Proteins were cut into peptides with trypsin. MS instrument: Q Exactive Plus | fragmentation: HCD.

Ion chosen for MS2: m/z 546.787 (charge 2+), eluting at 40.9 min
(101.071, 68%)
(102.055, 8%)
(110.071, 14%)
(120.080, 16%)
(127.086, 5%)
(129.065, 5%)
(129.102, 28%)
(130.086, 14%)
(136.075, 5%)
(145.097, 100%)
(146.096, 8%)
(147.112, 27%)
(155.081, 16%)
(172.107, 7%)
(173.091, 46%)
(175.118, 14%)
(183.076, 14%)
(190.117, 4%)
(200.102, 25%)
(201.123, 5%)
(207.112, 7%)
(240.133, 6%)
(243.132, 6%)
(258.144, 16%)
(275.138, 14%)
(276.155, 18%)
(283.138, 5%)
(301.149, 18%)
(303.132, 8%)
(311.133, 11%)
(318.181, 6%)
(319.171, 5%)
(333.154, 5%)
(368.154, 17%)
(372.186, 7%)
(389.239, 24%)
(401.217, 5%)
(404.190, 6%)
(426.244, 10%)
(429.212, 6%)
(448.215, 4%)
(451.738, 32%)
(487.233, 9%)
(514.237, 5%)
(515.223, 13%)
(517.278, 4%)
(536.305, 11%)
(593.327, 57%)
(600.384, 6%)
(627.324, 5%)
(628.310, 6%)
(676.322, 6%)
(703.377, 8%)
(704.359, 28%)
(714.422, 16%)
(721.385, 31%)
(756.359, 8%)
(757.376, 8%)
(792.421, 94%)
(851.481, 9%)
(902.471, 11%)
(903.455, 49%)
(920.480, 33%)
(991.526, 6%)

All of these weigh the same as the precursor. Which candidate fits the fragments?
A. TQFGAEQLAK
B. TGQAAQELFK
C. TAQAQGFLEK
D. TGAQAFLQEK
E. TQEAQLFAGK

Answer C: TAQAQGFLEK. Matched b and y ions: 2 for A, 4 for B, 12 for C, 4 for D and 2 for E.

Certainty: 99%
Explained peaks: a2 = 145.097; y7 = 792.421; immonium Q = 101.071; y5 = 593.327; y8-NH3 = 903.455; b2 = 173.091; y8 = 920.480; y8-H2O^2 = 451.738; y6 = 721.385; y6-NH3 = 704.359; y1-H2O = 129.102; y1 = 147.112; internal-AQ = 200.102; y3 = 389.239; y2 = 276.155; b3 = 301.149; immonium F = 120.080; y2-H2O = 258.144; b2-H2O = 155.081; y1-NH3 = 130.086; y4 = 536.305; y8-H2O = 902.471; immonium E = 102.055; y6-H2O = 703.377; internal-AQ-CO = 172.107; b4 = 372.186; y9 = 991.526; internal-LE = 243.132; internal-AQGF = 404.190; internal-GFL = 318.181; internal-QGF = 333.154; b3-H2O = 283.138